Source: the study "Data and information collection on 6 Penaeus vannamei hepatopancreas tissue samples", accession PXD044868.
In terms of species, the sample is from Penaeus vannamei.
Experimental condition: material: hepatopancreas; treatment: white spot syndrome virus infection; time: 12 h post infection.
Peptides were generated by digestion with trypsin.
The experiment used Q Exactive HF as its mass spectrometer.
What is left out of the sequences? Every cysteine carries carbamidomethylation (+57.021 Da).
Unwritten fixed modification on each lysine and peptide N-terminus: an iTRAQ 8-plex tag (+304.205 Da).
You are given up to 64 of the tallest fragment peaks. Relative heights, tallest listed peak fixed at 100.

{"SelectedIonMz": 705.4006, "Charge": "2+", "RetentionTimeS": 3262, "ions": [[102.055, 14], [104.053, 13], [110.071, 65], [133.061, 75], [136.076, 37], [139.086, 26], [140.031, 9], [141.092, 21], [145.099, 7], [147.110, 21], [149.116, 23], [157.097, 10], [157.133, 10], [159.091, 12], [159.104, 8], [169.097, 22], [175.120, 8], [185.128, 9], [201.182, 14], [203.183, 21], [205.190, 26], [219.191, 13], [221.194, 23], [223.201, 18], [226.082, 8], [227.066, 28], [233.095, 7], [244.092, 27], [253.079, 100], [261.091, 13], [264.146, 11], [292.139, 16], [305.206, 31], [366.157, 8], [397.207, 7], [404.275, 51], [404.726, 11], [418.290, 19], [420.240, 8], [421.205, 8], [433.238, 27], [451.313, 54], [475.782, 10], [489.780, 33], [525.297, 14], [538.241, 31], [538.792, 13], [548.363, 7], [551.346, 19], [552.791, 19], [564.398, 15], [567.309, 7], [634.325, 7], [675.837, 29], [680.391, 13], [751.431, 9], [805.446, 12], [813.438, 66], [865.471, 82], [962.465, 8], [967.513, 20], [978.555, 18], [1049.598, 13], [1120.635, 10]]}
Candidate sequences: {"DFIAGGIAAAIS": "90%"}
Modified residues: only the fixed ones
Chemical formula: C57[13C]7H104N15[15N]O19
Calculated mass: 1408.7869 Da
Precursor error: -0.2 ppm
Matched intensity: 12%
Cleavages seen: 8 of 11
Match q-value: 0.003
Precursor neutral mass: 1408.787 Da
Peptide ends: one end was not made by the enzyme
Marked peaks: b6 (865.471) | b7 (978.555) | b8 (1049.598) | b3 (680.391) | b9 (1120.635) | b4 (751.431) | b1 (420.240) | b2 (567.309)